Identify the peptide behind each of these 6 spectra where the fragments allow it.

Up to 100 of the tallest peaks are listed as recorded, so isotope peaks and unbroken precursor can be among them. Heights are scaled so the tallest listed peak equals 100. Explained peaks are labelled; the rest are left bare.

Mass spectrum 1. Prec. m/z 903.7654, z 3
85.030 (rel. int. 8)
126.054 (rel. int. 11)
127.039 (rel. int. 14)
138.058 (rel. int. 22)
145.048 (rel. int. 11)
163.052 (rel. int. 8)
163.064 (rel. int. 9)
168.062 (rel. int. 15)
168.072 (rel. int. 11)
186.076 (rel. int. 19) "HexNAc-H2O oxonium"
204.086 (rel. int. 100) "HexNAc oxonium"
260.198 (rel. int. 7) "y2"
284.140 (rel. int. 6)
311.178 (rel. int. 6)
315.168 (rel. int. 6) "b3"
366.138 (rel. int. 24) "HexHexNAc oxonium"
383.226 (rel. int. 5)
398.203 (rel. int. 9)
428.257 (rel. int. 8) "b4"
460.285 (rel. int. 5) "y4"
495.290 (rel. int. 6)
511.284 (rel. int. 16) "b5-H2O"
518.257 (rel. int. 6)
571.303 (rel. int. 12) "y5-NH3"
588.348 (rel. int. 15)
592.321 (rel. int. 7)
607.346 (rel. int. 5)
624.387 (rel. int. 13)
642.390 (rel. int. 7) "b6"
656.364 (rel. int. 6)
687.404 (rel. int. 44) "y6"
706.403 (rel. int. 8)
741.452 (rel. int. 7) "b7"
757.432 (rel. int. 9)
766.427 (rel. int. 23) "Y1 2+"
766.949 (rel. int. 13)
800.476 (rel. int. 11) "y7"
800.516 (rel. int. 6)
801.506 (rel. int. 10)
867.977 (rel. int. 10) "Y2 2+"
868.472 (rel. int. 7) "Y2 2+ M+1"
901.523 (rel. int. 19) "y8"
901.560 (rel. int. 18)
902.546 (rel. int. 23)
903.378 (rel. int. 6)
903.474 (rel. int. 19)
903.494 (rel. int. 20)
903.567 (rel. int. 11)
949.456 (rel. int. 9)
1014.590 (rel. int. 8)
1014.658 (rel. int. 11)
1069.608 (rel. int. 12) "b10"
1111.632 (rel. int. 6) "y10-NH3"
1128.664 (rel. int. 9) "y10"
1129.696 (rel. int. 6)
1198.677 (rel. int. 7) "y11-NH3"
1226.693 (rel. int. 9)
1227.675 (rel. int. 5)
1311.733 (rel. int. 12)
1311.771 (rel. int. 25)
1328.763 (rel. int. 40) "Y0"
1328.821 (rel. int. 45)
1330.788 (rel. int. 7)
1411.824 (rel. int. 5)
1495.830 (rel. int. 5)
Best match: ISNLTIVQAEIK, glycosylated (about 1378 Da of glycan, composition uncertain), taking the precursor as the M+2 isotope peak, probability 90%

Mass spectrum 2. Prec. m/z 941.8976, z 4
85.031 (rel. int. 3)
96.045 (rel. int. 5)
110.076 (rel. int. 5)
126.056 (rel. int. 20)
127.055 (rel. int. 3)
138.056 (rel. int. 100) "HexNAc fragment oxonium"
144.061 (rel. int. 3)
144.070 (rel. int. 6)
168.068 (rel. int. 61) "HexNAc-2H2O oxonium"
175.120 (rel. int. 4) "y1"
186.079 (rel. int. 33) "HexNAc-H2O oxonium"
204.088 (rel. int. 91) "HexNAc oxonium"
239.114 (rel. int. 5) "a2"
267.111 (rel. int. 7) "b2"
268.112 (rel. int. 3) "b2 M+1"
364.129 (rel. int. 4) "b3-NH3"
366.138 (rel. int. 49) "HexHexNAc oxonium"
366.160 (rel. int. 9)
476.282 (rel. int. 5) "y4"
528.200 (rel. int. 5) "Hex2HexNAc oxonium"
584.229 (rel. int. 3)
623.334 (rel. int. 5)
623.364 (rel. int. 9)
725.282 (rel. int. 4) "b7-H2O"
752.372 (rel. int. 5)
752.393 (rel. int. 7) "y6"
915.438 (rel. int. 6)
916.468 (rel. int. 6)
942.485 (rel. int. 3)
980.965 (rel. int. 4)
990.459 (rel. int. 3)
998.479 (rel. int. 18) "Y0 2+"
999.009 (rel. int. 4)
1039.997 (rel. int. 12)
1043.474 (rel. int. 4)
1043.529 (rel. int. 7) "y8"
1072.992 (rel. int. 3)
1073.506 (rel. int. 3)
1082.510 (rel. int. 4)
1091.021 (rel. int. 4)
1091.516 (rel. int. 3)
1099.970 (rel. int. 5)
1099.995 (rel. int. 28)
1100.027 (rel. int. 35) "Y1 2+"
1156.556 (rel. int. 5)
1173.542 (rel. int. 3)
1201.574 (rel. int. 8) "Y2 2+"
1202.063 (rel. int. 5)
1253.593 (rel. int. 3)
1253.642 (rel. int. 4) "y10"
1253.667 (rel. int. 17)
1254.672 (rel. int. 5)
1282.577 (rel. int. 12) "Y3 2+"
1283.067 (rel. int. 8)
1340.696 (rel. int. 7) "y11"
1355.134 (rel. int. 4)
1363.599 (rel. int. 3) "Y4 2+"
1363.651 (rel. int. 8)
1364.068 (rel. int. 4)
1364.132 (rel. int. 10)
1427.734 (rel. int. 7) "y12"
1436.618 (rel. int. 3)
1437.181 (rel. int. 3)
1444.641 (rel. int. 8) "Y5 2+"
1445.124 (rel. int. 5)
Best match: HENTSSSPIQYEFSLTR plus an N-glycan near 1769 Da; its composition is open, probability 90%

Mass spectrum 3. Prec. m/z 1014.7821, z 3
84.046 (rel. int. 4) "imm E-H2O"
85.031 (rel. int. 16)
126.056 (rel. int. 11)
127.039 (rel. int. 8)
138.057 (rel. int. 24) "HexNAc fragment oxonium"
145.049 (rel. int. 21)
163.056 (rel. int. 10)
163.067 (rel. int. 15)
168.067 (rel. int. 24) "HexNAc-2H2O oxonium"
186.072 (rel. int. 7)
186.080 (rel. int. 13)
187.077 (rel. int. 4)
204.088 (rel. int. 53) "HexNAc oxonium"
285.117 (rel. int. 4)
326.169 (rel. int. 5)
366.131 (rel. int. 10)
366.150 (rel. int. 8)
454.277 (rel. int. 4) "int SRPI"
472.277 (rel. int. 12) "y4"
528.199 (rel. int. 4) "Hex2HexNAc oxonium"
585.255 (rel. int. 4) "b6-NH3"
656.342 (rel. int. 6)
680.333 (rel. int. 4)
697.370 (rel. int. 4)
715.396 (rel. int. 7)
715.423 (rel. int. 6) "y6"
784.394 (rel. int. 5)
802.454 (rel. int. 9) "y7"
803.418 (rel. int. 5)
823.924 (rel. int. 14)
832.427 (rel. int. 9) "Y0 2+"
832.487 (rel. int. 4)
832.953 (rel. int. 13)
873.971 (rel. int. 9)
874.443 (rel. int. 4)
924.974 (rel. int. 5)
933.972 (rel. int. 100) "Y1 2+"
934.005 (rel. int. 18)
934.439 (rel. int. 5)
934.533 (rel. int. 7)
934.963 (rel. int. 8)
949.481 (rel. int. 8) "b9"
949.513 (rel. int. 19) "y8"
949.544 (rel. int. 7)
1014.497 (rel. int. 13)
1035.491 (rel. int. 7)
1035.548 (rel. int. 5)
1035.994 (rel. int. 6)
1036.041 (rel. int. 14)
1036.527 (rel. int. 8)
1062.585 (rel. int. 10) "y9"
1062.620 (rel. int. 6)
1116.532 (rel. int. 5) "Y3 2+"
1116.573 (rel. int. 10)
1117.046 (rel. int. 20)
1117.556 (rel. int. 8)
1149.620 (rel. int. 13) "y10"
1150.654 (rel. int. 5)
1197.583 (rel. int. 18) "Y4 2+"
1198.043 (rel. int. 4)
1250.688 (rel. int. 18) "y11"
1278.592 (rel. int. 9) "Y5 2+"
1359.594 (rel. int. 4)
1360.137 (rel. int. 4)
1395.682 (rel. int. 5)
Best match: GELN[Glycan:HexNAc2Hex6]TSIFSSRPIDK, probability 90%

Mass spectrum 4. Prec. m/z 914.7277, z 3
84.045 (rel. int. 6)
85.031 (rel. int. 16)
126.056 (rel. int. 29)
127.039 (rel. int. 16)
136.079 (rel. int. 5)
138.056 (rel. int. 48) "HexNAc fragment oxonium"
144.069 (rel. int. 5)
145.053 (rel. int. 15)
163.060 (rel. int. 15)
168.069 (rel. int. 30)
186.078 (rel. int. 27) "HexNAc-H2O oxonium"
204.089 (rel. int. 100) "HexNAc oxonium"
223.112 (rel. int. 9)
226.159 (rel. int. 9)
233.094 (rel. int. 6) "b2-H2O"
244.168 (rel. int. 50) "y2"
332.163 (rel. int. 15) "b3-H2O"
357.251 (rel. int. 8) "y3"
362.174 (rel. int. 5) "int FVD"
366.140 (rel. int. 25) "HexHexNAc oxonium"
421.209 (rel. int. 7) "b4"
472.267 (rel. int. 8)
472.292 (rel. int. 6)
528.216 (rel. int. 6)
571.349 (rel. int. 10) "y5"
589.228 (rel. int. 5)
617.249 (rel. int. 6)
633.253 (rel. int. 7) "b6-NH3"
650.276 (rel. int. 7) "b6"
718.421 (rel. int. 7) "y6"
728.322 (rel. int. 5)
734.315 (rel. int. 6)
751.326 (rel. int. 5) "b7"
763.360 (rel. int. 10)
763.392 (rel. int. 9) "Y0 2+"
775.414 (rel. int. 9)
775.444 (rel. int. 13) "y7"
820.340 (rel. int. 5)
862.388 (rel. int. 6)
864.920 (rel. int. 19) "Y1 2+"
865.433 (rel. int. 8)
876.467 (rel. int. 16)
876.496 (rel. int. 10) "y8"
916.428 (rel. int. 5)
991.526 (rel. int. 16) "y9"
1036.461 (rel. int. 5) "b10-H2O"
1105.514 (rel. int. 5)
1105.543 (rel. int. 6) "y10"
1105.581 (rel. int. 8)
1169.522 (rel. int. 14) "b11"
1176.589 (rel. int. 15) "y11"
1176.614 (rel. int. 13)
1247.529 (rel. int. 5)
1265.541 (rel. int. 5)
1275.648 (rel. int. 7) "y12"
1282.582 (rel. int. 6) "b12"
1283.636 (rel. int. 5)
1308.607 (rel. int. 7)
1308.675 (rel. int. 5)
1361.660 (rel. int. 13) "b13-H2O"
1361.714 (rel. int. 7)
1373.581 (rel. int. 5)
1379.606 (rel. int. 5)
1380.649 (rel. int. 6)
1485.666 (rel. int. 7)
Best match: YSVAN[Glycan:HexNAc2Hex5]DTGFVDIPK, probability 90%

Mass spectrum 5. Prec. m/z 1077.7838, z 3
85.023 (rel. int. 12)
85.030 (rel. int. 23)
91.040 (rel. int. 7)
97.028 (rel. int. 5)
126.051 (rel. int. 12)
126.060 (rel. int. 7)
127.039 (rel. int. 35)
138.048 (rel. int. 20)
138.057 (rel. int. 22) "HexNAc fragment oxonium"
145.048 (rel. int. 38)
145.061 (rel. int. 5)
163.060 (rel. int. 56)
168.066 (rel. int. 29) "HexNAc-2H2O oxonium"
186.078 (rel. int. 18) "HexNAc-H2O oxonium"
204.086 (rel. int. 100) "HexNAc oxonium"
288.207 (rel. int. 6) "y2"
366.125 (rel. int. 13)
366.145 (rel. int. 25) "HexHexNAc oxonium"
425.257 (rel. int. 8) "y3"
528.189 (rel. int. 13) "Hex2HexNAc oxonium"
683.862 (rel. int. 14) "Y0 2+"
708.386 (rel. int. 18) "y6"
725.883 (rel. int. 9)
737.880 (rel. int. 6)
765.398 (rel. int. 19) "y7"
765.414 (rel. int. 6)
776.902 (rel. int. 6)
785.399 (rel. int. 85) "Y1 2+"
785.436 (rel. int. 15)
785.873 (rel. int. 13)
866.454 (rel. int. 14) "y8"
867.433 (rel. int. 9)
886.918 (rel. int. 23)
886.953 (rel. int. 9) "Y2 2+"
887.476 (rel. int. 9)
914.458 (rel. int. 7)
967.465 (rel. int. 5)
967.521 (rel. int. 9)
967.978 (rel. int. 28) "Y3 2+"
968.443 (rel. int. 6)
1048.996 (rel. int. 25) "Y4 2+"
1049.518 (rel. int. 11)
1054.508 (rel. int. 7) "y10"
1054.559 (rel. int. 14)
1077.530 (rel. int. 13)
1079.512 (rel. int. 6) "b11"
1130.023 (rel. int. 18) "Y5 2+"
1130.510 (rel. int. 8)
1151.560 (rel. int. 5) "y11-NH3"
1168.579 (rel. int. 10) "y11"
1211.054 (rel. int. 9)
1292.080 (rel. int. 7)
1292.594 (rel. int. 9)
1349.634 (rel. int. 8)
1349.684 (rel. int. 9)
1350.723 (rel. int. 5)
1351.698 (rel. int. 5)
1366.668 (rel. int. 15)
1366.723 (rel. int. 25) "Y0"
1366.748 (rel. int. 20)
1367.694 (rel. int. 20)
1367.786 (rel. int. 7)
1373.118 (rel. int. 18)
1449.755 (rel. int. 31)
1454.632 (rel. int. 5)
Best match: VVN[Glycan:HexNAc2Hex9]STTGPGEHLR, probability 90%

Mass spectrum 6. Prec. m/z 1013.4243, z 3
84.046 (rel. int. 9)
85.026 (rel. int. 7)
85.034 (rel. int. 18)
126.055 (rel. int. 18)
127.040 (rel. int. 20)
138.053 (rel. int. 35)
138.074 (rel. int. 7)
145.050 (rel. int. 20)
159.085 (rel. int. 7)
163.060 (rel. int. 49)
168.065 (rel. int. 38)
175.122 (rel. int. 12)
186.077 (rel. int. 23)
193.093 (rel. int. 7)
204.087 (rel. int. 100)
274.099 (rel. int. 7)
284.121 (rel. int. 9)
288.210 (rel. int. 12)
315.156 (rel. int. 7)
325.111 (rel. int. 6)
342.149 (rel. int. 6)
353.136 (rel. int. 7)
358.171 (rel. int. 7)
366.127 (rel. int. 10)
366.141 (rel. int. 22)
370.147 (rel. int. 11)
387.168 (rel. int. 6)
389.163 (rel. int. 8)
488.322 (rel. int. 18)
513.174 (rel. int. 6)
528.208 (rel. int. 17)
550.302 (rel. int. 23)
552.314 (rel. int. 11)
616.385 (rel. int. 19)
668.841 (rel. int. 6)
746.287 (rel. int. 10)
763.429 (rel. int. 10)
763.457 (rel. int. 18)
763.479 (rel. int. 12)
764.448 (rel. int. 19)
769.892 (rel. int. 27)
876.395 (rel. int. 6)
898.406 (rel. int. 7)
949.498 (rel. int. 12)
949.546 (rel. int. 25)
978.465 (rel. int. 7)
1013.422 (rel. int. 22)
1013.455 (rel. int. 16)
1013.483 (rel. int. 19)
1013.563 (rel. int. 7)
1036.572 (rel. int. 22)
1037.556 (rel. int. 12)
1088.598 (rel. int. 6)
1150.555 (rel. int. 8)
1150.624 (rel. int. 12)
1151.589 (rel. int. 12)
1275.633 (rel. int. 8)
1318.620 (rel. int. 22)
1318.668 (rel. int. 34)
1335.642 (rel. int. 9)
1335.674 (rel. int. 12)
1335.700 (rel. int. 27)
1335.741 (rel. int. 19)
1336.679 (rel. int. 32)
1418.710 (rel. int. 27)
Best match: no confident match

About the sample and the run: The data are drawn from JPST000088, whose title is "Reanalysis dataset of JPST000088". Sample origin: Homo sapiens. Raw data were re-searched with three search engines and a combined score under target-decoy FDR control. Runs are repeated analyses of the same fibroblast line, with no experimental groups. Proteolytic enzyme: trypsin. Source instrument: TripleTOF 5600.